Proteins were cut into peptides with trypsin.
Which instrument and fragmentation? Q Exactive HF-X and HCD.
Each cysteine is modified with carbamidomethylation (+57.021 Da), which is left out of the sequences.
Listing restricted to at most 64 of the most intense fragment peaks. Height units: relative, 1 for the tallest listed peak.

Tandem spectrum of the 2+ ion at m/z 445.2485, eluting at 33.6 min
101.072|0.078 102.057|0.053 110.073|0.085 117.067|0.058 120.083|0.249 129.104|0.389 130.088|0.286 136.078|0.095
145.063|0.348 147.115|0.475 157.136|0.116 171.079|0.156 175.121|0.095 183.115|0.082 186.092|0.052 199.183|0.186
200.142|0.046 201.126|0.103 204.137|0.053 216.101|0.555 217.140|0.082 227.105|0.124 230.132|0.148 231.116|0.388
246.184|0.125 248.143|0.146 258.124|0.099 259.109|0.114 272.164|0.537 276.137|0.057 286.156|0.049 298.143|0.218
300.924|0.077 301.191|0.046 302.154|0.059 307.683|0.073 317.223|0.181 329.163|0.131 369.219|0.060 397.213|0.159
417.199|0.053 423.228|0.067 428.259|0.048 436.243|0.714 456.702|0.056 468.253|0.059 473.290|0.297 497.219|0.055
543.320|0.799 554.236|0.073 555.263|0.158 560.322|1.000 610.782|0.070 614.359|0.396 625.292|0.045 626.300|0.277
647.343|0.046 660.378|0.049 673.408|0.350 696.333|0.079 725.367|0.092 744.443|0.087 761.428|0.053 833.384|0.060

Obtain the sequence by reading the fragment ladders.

With a charge of 2+, the precursor at m/z 445.2485 amounts to 888.482 Da as a neutral molecule.

The y series goes from the C-terminus, and its starting value is water plus a proton (19.018):
y1 147.115: +128.097 = K
y2 246.184: +99.069 = V
y3 317.223: +71.039 = A
y5 543.320: +226.097 = a gap consistent with E + P
y6 614.359: +71.039 = A
y7 761.428: +147.069 = F
Final y -> MH+: 128.06 = Q

That gives QFA{226.097}AVK; these steps do not settle the rest.

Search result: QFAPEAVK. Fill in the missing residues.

- PE: calculated 226.095, observed 226.097
Peptide mass: 888.471 Da (calculated).

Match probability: 99%
Peaks accounted for: 147.115 -> y1; 246.184 -> y2; 317.223 -> y3; 543.320 -> y5; 272.164 -> y5(2+); 614.359 -> y6; 307.683 -> y6(2+); 761.428 -> y7; 276.137 -> b2; 129.104 -> y1-H2O; 130.088 -> y1-NH3; 428.259 -> y4-H2O; 258.124 -> b2-H2O; 259.109 -> b2-NH3; 329.163 -> b3-H2O; 555.263 -> b5-H2O; 626.300 -> b6-H2O; 725.367 -> b7-H2O; 101.072 -> a1; 248.143 -> a2; 436.243 -> prec-H2O(2+); 227.105 -> int(PE); 298.143 -> int(APE); 397.213 -> int(PEAV); 102.057 -> immonium E; 120.083 -> immonium F
Looks chimeric with: LLNCHASDFEK, 3+, precursor 445.22. Ions: 423.228 -> y3; 625.292 -> y5; 696.333 -> y6; 833.384 -> y7